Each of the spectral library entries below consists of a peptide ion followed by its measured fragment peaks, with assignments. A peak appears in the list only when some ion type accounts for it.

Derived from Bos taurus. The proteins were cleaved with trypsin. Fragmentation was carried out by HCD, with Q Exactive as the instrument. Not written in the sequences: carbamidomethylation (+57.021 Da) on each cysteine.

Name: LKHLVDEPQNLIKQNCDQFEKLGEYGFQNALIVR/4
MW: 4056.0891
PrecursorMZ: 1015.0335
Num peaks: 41
340.161 11 int. PQN
350.219 7 int. HLV
361.235 18 b(3)-H2O
379.246 16 b(3)
387.274 9 y(3)
453.248 9 int. PQNL
465.246 11 int. HLVD
492.330 14 b(4)
500.353 8 y(4)
530.795 6 b(9)²⁺
571.393 7 y(5)
587.815 11 b(10)²⁺
591.398 12 b(5)
644.357 13 b(11)²⁺
685.437 17 y(6)
706.430 10 b(6)
804.457 8 y(14)²⁺
804.954 10 y(14)²⁺ isotope
813.495 21 y(7)
835.468 20 b(7)
960.564 21 y(8)
1006.527 6 y(17)²⁺
1017.589 61 y(9)
1074.896 8 y(27)³⁺
1174.616 7 b(10)
1180.651 49 y(10)
1189.267 14 y(30)³⁺
1201.094 10 y(20)²⁺
1225.619 9 b(20)²⁺
1226.972 5 y(31)³⁺
1256.611 12 y(21)-NH3²⁺
1265.119 9 y(21)²⁺
1287.702 12 b(11)
1309.697 19 y(11)
1329.177 22 y(22)²⁺
1366.713 100 y(12)
1385.725 9 y(23)²⁺
1400.799 11 b(12)
1479.797 43 y(13)
1607.902 10 y(14)
1736.941 6 y(15)
Certainty: 0.99

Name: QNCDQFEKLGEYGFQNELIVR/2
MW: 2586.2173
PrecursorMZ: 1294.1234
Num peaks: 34
243.108 10 b(2)
274.188 11 y(2)
385.132 7 b(3)-H2O
386.112 19 b(3)-NH3
387.271 7 y(3)
404.123 8 int. CDQ
500.155 13 b(4)-H2O
500.355 14 y(4)
501.139 20 b(4)-NH3
518.166 22 b(4)
628.216 8 b(5)-H2O
629.201 22 b(5)-NH3
629.402 8 y(5)
743.442 8 y(6)
776.271 15 b(6)-NH3
793.289 7 b(6)
871.494 10 y(7)
922.334 7 b(7)
1018.552 7 y(8)
1032.421 6 b(8)-H2O
1035.526 6 y(17)²⁺
1075.595 34 y(9)
1145.511 10 b(9)-H2O
1146.497 18 b(9)-NH3
1163.515 14 b(9)
1238.649 36 y(10)
1285.609 100 prec-NH3²⁺
1332.566 8 b(11)-NH3
1367.686 16 y(11)
1424.722 96 y(12)
1537.805 73 y(13)
1665.891 45 y(14)
1794.913 23 y(15)
1942.003 12 y(16)
Certainty: 0.99